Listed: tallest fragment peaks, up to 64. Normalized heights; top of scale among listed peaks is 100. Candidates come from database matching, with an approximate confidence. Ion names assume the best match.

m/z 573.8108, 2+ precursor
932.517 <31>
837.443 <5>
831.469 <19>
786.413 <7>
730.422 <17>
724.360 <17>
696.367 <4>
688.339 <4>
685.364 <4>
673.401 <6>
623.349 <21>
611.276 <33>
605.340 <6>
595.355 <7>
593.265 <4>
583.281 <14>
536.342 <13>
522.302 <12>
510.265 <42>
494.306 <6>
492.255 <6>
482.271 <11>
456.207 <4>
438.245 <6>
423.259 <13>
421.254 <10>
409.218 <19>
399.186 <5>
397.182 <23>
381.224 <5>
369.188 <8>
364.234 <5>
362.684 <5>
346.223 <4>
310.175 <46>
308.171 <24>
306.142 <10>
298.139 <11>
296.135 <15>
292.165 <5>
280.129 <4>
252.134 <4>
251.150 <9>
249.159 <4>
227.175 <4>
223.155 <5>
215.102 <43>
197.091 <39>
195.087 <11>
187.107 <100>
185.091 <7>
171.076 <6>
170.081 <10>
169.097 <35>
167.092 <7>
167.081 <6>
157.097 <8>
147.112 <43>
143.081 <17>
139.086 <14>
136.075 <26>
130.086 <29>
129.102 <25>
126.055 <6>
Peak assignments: y1 = 147.112; y2 = 310.175; y3 = 423.259; y4 = 536.342; y5 = 673.401; y6 = 730.422; y7 = 831.469; y8 = 932.517; b2 = 215.102; b6 = 611.276; b6++ = 306.142; b7 = 724.360; b7++ = 362.684; b8 = 837.443; y1-H2O = 129.102; y1-NH3 = 130.086; y2-H2O = 292.165; b2-H2O = 197.091; b3-H2O = 298.139; b4-H2O = 399.186; b5-H2O = 456.207; b6-H2O = 593.265; a2 = 187.107; a6 = 583.281; a7 = 696.367; int. GH-CO = 167.092; int. GH = 195.087; int. HL-CO = 223.155; int. LI = 227.175; int. HL = 251.150; int. TGH = 296.135; int. GHL = 308.171; int. HLI = 364.234; int. TTGH = 397.182; int. TGHL = 409.218; int. GHLI = 421.254; imm(Y) = 136.075
Match: [Delta:H(2)C(2)]-STTTGHLIYK, 85%
PTMs: an acetaldehyde adduct on the N-terminus | Mass error: -0.9 ppm | Bonds covered: 8 of 9 | Observed mass: 1145.607 Da | Order not fixed by the main ion series: S1-T2

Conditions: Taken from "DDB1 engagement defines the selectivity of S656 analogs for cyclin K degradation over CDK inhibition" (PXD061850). Material from Homo sapiens was analysed. Experimental condition: strain: OCI-AML5; material: cells. Enzymatic digestion was performed using trypsin. Instrument: Q Exactive HF; fragmentation: HCD.